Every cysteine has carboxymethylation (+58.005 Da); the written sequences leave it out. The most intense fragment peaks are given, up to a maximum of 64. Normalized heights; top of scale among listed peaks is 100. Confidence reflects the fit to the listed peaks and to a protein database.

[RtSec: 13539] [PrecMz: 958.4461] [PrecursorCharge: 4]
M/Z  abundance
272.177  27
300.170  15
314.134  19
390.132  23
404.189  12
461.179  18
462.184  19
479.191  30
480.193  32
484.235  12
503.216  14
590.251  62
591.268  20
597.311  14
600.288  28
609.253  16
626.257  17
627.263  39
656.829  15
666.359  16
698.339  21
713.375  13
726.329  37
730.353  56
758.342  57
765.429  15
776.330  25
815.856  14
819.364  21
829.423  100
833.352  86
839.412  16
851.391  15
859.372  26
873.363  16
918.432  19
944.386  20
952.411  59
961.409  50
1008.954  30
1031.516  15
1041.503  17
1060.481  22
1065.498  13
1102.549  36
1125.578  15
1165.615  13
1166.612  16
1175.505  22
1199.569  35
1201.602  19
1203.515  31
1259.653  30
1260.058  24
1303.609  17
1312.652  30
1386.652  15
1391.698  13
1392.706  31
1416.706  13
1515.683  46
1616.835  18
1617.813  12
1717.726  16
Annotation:
  404.189 y3 +NDR
  590.251 y5 +GE
  776.330 y6 +W
  833.352 y7 +G
  961.409 y8 +Q
  1060.481 y9 +V
  1175.505 y10 +D
  1303.609 y11 +K
  1515.683 y13 +PD
  758.342 y13++
  815.856 y14++ +D
  1717.726 y15 +S
  859.372 y15++
  952.411 y16++ +W
  1008.954 y17++ +L
  1065.498 y18++ +L
  1203.515 y20++ +CD
  1260.058 y21++ +L
  730.353 b6
  829.423 b7 +V
  1041.503 b9 +PD
  1199.569 b11 +TG
  600.288 b11++
  1312.652 b12 +L
  656.829 b12++
  713.375 b13++ +L
  851.391 b15++ +CD
  944.386 y8-NH3
  597.311 b5-H2O
  666.359 b6-CH4SO
  272.177 LW-CO internal
  300.170 LW internal
  314.134 PTD internal
  390.132 LCD internal
  484.235 PDTGL internal
  503.216 LLCD internal
Candidate: IM(ox)RPTDVPDTGLLCDLLWSDPDKDVQGWGENDR
Probability: 99%
Alternatives: none
Elemental formula: C164H252N44O58S2; Monoisotopic mass: 3829.7564 Da; Precursor error: -0.3 ppm; Explained intensity: 65%; Bond coverage: 20 of 32; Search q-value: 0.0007; Precursor neutral mass: 3829.755 Da

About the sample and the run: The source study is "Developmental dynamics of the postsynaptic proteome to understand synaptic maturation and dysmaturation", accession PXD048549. Species listed for the study: Callithrix jacchus and Mus musculus. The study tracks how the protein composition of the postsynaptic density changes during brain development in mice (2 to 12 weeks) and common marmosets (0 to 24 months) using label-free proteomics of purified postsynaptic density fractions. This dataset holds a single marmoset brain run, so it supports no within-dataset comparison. Recorded for this sample: health: normal; time: adult; extract: postsynaptic density fraction. Cleaved with trypsin. The spectra come from Q Exactive HF-X, and fragmentation was by HCD.